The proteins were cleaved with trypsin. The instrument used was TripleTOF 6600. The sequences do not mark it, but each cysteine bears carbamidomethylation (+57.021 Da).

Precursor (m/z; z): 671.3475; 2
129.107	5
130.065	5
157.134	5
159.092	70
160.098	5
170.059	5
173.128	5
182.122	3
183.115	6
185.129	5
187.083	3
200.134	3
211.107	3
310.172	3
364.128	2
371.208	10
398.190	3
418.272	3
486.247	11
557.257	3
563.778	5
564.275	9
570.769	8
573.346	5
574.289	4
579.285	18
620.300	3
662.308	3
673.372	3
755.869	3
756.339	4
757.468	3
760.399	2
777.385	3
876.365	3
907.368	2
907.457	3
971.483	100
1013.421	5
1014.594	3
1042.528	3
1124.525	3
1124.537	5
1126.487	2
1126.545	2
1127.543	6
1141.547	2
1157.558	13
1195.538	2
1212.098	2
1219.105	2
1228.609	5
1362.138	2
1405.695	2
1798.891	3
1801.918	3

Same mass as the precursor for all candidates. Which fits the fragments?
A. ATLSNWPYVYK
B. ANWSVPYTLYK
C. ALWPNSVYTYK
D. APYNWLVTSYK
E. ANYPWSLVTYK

Best fit: C
Matched fragment ions of the b and y series: 1 for A, 1 for B, 9 for C, 1 for D and 1 for E.

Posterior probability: 99%
Peak labels: 157.134 a2, 159.092 W immonium, 185.129 b2, 310.172 y2, 371.208 b3, 486.247 y8++, 557.257 y4-NH3, 570.769 y9-NH3++, 574.289 y4, 579.285 y9++, 760.399 y6, 971.483 y8, 1157.558 y9